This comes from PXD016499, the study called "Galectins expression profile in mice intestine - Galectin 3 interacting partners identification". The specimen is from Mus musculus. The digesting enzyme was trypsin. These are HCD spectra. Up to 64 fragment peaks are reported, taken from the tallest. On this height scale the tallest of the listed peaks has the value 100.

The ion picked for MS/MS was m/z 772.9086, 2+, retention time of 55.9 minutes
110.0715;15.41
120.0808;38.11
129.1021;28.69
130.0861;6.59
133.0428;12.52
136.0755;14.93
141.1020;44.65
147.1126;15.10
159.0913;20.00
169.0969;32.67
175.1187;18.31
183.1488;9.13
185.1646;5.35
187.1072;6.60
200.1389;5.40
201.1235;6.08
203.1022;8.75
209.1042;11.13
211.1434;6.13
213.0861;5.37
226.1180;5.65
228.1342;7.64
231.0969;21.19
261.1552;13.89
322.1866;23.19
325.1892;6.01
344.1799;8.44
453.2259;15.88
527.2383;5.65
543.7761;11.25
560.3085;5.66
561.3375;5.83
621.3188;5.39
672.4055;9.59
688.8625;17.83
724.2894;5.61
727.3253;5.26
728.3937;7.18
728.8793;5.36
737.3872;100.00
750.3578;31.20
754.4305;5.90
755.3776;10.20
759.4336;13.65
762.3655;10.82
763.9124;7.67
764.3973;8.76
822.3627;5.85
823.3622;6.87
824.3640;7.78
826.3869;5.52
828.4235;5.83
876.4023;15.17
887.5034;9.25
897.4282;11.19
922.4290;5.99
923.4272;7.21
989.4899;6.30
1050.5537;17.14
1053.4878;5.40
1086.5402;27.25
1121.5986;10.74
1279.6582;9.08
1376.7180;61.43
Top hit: APPGTAYQSPLSLSR
Conf.: 99%
Other possibilities: none in contention
Calculated monoisotopic mass: 1543.7995 Da
Precursor mass error: +2.1 ppm
Intensity explained: 45%
Protein match: 2-oxoglutarate dehydrogenase complex component E1 (Ogdh, Q60597)
Protein positions: 87-101
Organism: Mus musculus
Precursor neutral mass: 1543.803 Da
Specificity: one end was not made by the enzyme
What each peak is:
737.3872	y14²⁺
1376.7180	y13
141.1020	a2
169.0969	b2
175.1187	y1
688.8625	y13²⁺
1050.5537	y9
136.0755	immonium Y
759.4336	y7
1121.5986	y10
672.4055	y6
887.5034	y8
183.1488	PL-CO internal
1279.6582	y12
764.3973	p-NH3²⁺
763.9124	p-H2O²⁺
211.1434	PL internal
201.1235	LS internal
728.8793	y14-NH3²⁺